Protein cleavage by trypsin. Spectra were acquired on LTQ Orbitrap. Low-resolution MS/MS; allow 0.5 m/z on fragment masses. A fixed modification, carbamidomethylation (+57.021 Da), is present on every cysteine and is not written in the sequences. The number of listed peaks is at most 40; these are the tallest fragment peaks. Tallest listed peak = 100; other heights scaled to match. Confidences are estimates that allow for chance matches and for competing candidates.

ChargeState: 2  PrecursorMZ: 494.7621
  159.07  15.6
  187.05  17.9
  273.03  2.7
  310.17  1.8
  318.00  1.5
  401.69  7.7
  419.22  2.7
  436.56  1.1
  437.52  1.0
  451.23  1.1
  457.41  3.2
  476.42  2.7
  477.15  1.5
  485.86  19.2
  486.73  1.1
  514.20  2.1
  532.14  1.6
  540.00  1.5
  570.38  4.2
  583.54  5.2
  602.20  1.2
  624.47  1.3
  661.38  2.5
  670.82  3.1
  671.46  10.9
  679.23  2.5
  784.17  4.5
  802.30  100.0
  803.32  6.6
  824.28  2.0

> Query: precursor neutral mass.
987.510 Da; that is (m/z − 1.00728) times 2.

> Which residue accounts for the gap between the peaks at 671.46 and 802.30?
Observed difference: 130.84. Matching residue: methionine (M). Residue mass: 131.04.

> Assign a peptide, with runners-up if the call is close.
SVMTIFYK
Confidence: near certain, 99%

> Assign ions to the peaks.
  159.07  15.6 a2
  187.05  17.9 b2
  273.03  2.7 unknown
  310.17  1.8 y2
  318.00  1.5 unknown
  401.69  7.7 y6(2+)
  419.22  2.7 b4
  436.56  1.1 unknown
  437.52  1.0 unknown
  451.23  1.1 unknown
  457.41  3.2 y3
  476.42  2.7 unknown
  477.15  1.5 unknown
  485.86  19.2 p-H2O(2+)
  486.73  1.1 unknown
  514.20  2.1 b5-H2O
  532.14  1.6 unknown
  540.00  1.5 unknown
  570.38  4.2 y4
  583.54  5.2 unknown
  602.20  1.2 unknown
  624.47  1.3 unknown
  661.38  2.5 b6-H2O
  670.82  3.1 unknown
  671.46  10.9 y5
  679.23  2.5 b6
  784.17  4.5 unknown
  802.30  100.0 y6
  803.32  6.6 y6 M+1
  824.28  2.0 unknown

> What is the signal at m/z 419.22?
The signal at m/z 419.22 corresponds to b4, namely the first 4 residues (SVMT), charge 1+.

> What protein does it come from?
Tubuliform egg casing silk strands structural domain-containing protein (NPIL_571941, A0A8X6MY14), residues 440 to 447.

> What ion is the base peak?
That peak, m/z 802.30, is y6: the last 6 residues (MTIFYK), charge 1+.